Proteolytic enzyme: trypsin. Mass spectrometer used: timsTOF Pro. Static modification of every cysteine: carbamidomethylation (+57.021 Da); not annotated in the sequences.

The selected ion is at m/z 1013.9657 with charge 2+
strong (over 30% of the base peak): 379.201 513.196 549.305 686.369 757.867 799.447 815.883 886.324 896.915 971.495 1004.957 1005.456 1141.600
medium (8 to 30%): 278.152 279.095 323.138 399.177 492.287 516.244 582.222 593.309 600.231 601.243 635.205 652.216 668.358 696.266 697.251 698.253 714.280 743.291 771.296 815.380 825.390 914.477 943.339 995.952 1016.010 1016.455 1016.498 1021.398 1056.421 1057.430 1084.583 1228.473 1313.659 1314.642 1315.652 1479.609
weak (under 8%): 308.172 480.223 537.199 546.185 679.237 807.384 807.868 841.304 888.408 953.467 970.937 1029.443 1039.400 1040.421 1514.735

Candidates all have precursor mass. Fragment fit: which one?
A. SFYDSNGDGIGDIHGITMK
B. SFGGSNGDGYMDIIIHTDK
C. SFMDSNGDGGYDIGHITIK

A, i.e. SFYDSNGDGIGDIHGITMK. The number of matched b and y ions is 23 for A, 1 for B and 1 for C.

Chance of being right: 99%
Ions assigned: y2 278.15 | int(YD) 279.10 | int(IHG) 308.17 | y3 379.20 | y4 492.29 | b4 513.20 | y5 549.31 | b5-H2O 582.22 | b5 600.23 | y6-H2O 668.36 | y6 686.37 | b6-H2O 696.27 | b6-NH3 697.25 | b6 714.28 | y15²⁺ 757.87 | b7 771.30 | y7 799.45 | y16²⁺ 815.38 | y16²⁺ 13C 815.88 | b8 886.32 | y17-NH3²⁺ 888.41 | y17²⁺ 896.92 | y8 914.48 | b9 943.34 | y9 971.50 | precursor-H2O²⁺ 1004.96 | precursor-NH3²⁺ 1005.46 | b10-NH3 1039.40 | b10 1056.42 | y10 1084.58 | y11 1141.60 | b12 1228.47 | y13 1313.66 | y15 1514.74